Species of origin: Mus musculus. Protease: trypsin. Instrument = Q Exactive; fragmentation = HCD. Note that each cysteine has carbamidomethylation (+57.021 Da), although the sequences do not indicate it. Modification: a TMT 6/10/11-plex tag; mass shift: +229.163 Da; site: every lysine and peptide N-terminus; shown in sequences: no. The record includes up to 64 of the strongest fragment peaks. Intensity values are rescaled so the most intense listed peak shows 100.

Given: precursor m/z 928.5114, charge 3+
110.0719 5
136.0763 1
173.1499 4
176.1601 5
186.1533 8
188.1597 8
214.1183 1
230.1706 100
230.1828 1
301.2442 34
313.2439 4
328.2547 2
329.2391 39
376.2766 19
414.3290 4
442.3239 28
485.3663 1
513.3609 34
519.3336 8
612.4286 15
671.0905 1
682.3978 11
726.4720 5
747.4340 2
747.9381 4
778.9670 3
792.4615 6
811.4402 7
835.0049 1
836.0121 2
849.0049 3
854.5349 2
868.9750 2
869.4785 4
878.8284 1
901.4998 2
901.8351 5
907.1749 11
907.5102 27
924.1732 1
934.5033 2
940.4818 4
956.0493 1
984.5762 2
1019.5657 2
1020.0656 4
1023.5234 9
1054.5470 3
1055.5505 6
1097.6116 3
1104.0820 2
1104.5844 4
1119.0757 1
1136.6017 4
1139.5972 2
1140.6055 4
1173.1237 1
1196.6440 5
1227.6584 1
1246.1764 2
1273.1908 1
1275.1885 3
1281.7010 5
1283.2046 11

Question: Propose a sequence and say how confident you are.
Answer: VLAVNQENEKLM(+15.99)EEYE(+14.02)K
Match probability: 90%

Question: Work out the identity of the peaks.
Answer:
* 376.28 = y1
* 519.33 = y2
* 682.40 = y3
* 811.44 = y4
* 940.48 = y5
* 329.24 = b1
* 442.32 = b2
* 513.36 = b3
* 612.43 = b4
* 726.47 = b5
* 854.53 = b6
* 1097.61 = b8
* 792.46 = b10 2+
* 849.00 = b11 2+
* 1023.52 = y6-CH4SO
* 1136.60 = y7-CH4SO
* 301.24 = a1
* 414.33 = a2
* 485.37 = a3
* 907.17 = precursor-CH4SO 3+
* 214.12 = int VN
* 136.08 = Y immonium
* 230.17 = intact tag
* 907.51 = precursor-CH4SO 3+ M+1

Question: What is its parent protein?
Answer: Alpha-actinin-3 (Actn3, O88990), residues 278 to 294.